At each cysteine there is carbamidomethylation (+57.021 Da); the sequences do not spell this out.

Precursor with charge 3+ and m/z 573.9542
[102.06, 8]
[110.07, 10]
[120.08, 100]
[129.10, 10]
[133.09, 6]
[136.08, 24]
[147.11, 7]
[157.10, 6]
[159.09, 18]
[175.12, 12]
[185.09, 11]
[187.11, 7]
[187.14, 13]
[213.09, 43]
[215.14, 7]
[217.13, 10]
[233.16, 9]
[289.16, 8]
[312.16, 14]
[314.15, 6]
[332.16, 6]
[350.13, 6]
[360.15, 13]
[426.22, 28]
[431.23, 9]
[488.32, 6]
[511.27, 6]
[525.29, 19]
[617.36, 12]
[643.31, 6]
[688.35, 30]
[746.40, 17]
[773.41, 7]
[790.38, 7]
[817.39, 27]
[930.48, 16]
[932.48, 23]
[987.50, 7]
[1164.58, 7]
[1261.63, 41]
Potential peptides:
1) FPDVPSFLEYVHNR - 99%
Modifications: none | Molecular formula: C81H114N20O22 | Precursor mass error: -0.5 ppm | Matched intensity: 73% | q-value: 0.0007 | Measured neutral mass: 1718.841 Da | Order taken from the database: F1-D3
Annotated peaks:
[102.06, 8] = immonium E
[110.07, 10] = immonium H
[120.08, 100] = immonium F
[129.10, 10] = ?
[133.09, 6] = ?
[136.08, 24] = immonium Y
[147.11, 7] = ?
[157.10, 6] = internal PS-CO
[159.09, 18] = ?
[175.12, 12] = y1
[185.09, 11] = internal PS
[187.11, 7] = ?
[187.14, 13] = ?
[213.09, 43] = internal PD
[215.14, 7] = ?
[217.13, 10] = a2
[233.16, 9] = ?
[289.16, 8] = y2
[312.16, 14] = internal PDV
[314.15, 6] = ?
[332.16, 6] = a3
[350.13, 6] = ?
[360.15, 13] = b3
[426.22, 28] = y3
[431.23, 9] = internal VPSF
[488.32, 6] = ?
[511.27, 6] = ?
[525.29, 19] = y4
[617.36, 12] = ?
[643.31, 6] = b6
[688.35, 30] = y5
[746.40, 17] = ?
[773.41, 7] = ?
[790.38, 7] = b7
[817.39, 27] = y6
[930.48, 16] = y7
[932.48, 23] = ?
[987.50, 7] = ?
[1164.58, 7] = y9
[1261.63, 41] = y10

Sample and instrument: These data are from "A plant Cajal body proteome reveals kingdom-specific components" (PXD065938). Species of origin: Nicotiana benthamiana. Formaldehyde-fixed leaves; FANS then FAPS of CoilinA-GFP particles, ultracentrifugation; or TurboID biotin labelling with streptavidin enrichment. SDS-PAGE in-gel digestion, C18 StageTips; nanoLC-MS/MS on Exploris 480 (top20 HCD) or Q Exactive HF (top7). Sample details: material: leaf; extract: streptavidin-enriched biotinylated proteins; treatment: biotin labelling; method: Q Exactive HF, top7; pooled peak list. Enzyme used for proteolysis: trypsin. The peak lists were processed by MaxQuant, which moves fragments of known charge to their 1+ m/z.